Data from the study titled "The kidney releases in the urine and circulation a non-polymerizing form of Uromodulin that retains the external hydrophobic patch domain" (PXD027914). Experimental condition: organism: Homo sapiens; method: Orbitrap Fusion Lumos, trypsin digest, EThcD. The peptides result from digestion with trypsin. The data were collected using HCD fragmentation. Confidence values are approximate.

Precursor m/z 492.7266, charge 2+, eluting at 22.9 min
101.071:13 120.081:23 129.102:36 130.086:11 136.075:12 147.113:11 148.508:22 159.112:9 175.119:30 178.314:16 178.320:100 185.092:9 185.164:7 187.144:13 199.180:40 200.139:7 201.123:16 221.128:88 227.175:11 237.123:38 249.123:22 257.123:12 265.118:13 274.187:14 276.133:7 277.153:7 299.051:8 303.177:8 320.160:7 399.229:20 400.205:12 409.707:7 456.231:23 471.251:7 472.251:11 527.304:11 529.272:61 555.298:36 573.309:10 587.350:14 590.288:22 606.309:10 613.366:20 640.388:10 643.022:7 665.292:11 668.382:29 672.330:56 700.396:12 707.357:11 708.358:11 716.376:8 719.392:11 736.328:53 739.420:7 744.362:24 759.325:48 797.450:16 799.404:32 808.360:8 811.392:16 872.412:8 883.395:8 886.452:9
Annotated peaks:
* 175.119 = y(1) +R
* 665.292 = y(5)
* 736.328 = y(6) +A
* 883.395 = y(7) +F
* 249.123 = b(2) +TF
* 320.160 = b(3) +A
* 472.251 = y(4)-CH4SO
* 672.330 = y(6)-CH4SO
* 221.128 = a(2)
* 120.081 = immonium F
Possible sequences:
1. TFAEVM[Oxidation]DR	95%
Chemical formula: C41H65N11O15S | Theoretical neutral mass: 983.4382 Da | Measured neutral mass: 983.439 Da | Stretches of unproven order: E4-D7